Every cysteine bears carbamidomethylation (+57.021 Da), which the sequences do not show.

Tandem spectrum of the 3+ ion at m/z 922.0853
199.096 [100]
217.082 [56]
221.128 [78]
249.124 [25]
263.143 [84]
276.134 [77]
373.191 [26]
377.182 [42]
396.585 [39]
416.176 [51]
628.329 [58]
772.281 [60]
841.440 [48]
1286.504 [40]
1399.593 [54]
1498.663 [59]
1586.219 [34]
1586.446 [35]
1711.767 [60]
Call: TDYDNYVMFHLVNVNNGETFQLM
Match confidence: high, 90%
Intensity explained: 69%; Bond coverage: 7 of 22; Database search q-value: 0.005; Observed mass: 2763.234 Da; Specificity: one end was not made by the enzyme; Stretches of unproven order: T1-D2, Y3-Y6, V7-H10, N13-V14, N15-Q21, L22-M23
What each peak is: 217.082 -> b2 | 221.128 -> int TF-CO | 249.124 -> int TF | 263.143 -> y2 | 276.134 -> int FQ | 373.191 -> y3-H2O | 377.182 -> int NYV | 416.176 -> int MFH | 772.281 -> b6 | 1286.504 -> b10 | 1399.593 -> b11 | 1498.663 -> b12 | 1711.767 -> b14

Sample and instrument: The sample is from Rattus norvegicus. Sample conditions: method: nanoLC-MS/MS, data-dependent acquisition, label-free. Protein cleavage by trypsin.